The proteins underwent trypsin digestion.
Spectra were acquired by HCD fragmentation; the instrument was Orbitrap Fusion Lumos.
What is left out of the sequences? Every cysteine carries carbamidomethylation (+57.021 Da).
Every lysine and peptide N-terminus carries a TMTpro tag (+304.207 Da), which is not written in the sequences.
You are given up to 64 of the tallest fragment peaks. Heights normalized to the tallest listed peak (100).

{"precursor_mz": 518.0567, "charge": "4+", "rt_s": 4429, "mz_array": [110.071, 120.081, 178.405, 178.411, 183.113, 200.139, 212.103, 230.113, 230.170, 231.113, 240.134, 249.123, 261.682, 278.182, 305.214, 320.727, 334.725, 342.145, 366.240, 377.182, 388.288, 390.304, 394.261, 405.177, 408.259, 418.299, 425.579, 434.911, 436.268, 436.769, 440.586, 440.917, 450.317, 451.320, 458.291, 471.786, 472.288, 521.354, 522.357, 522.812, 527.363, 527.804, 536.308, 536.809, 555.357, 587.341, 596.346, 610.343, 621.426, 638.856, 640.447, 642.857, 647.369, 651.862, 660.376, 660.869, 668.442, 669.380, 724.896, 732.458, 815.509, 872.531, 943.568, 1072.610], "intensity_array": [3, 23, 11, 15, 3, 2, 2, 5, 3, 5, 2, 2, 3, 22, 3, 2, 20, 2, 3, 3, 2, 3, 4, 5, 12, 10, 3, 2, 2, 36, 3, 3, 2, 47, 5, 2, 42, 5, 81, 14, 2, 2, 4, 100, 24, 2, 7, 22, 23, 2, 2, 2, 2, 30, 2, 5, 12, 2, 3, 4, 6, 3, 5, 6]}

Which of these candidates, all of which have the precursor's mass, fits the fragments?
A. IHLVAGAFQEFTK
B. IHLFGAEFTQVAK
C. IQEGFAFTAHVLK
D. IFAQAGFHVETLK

Answer: B
A count of matched b and y ions gives 7 for A, 20 for B, 2 for C and 2 for D.

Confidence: confident
Fragment matches: 451.32: y1; 522.36: y2; 261.68: y2²⁺; 621.43: y3; 418.30: b1; 555.36: b2; 278.18: b2²⁺; 668.44: b3; 334.73: b3²⁺; 815.51: b4; 408.26: b4²⁺; 872.53: b5; 436.77: b5²⁺; 943.57: b6; 472.29: b6²⁺; 1072.61: b7; 536.81: b7²⁺; 610.34: b8²⁺; 660.87: b9²⁺; 724.90: b10²⁺; 732.46: y4-NH3; 527.80: b7-H2O²⁺; 651.86: b9-H2O²⁺; 390.30: a1; 527.36: a2; 640.45: a3; 212.10: TQ-H2O internal; 230.11: TQ internal; 231.11: FT-H2O internal; 249.12: FT internal; 377.18: FTQ internal; 405.18: FGAE internal; 110.07: imm H; 120.08: imm F; 305.21: tag ion